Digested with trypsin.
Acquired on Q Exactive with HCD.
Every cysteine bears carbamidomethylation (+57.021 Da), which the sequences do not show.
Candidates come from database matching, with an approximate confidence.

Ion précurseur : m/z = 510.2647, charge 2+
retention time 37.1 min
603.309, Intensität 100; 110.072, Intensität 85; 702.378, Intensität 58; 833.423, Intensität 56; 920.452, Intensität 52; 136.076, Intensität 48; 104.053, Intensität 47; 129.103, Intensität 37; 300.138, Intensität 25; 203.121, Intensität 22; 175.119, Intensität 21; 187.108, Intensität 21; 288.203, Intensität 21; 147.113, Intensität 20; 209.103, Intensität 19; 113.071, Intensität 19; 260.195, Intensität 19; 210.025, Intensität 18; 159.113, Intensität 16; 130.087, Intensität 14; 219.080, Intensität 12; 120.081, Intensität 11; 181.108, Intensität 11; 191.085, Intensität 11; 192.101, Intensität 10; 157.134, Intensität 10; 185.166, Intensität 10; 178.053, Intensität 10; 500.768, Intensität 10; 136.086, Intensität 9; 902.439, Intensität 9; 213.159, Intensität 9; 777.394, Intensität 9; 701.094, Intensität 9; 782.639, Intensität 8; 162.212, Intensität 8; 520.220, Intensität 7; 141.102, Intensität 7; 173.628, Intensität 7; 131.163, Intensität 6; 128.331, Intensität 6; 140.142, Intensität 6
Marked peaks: 175.12 y_1 | 288.20 y_2 | 603.31 y_5 | 702.38 y_6 | 833.42 y_7 | 920.45 y_8 | 187.11 b_2 | 902.44 y_8-H2O | 300.14 b_3-H2O | 159.11 a_2 | 191.09 int. SM-CO | 219.08 int. SM | 104.05 imm. M
Candidate peptides:
#1 VSMVGEEIR [99%]
Mods: none; Elemental formula: C42H74N12O15S; Precursor error: +3.1 ppm; Share of listed intensity explained: 49%; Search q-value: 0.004; Neutral mass: 1018.515 Da; Order not fixed by the main ion series: G5-E7